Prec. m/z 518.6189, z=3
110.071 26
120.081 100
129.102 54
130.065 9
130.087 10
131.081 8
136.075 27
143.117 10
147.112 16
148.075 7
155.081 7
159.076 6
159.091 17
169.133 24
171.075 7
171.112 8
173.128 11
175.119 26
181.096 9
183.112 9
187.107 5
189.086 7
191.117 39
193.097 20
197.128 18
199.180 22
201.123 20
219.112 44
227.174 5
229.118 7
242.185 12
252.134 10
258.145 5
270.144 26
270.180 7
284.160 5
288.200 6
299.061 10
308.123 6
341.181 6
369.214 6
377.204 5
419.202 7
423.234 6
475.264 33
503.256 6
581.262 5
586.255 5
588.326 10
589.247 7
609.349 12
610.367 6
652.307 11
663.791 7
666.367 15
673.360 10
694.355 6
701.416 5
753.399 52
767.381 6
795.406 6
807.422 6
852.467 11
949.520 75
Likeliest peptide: FAVSTVPVSGPSHLR
Probability: 0.99
Molecular formula: C70H112N20O20
Calculated monoisotopic mass: 1552.8362 Da
Error: -0.8 ppm
Share of listed intensity explained: 59%
Cleavages seen: 8 of 14
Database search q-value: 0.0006
Taxon: Homo sapiens
Precursor neutral mass: 1552.835 Da
Specificity: one end was not made by the enzyme
Residues the ladder does not order: F1-A2, V3-V6, P11-H13
Marked peaks:
110.071 26 immonium H
120.081 100 immonium F
129.102 54 ?
130.065 9 ?
130.087 10 ?
131.081 8 ?
136.075 27 ?
143.117 10 AV-CO internal
147.112 16 ?
148.075 7 ?
155.081 7 GP internal
159.076 6 ?
159.091 17 ?
169.133 24 VP-CO internal
171.075 7 ST-H2O internal
171.112 8 AV internal
173.128 11 TV-CO internal
175.119 26 y1
181.096 9 ?
183.112 9 TV-H2O internal
187.107 5 VS internal
189.086 7 ST internal
191.117 39 a2
193.097 20 ?
197.128 18 VP internal
199.180 22 ?
201.123 20 TV internal
219.112 44 b2
227.174 5 ?
229.118 7 ?
242.185 12 ?
252.134 10 ?
258.145 5 AVS internal
270.144 26 ?
270.180 7 ?
284.160 5 PVS internal
288.200 6 y2
299.061 10 ?
308.123 6 ?
341.181 6 PVSG internal
369.214 6 ?
377.204 5 y7^2+
419.202 7 ?
423.234 6 ?
475.264 33 y9^2+
503.256 6 ?
581.262 5 ?
586.255 5 ?
588.326 10 ?
589.247 7 ?
609.349 12 y5
610.367 6 ?
652.307 11 ?
663.791 7 ?
666.367 15 y6
673.360 10 ?
694.355 6 ?
701.416 5 ?
753.399 52 y7
767.381 6 ?
795.406 6 ?
807.422 6 ?
852.467 11 y8
949.520 75 y9

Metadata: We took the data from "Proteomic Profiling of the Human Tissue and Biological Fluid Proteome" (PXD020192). Material from Homo sapiens was analysed. The sample: material: medulla oblongata; clinical group: normal. Digestion: trypsin. Instrument: Q Exactive HF, HCD.